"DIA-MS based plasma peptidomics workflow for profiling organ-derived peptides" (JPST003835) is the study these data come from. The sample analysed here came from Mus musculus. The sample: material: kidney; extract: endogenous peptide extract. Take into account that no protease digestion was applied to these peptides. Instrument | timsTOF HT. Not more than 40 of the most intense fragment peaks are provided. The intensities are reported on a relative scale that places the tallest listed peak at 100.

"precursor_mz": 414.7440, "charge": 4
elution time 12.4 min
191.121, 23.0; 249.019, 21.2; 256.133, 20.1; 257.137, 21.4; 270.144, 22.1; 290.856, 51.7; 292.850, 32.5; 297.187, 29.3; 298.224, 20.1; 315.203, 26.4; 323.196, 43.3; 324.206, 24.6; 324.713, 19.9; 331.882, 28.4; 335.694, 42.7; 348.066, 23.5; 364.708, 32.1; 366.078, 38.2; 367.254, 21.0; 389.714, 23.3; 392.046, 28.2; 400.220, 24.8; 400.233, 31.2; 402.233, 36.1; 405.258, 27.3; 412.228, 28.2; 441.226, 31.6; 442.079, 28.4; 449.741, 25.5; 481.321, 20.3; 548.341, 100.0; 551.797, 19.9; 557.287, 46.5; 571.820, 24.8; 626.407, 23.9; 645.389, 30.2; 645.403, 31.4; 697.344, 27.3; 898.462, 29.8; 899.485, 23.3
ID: PSRTNLATGLPSSKVK
Chance of being right: 60%
Other possibilities: none
Peak annotations:
int(SKV): 315.203
y6++: 323.196
int(TNLA): 400.220
int(SSKV): 402.233
b8-H2O++: 412.228
b9-NH3++: 441.226
b9++: 449.741
y5: 548.341
y6: 645.389
b9: 898.462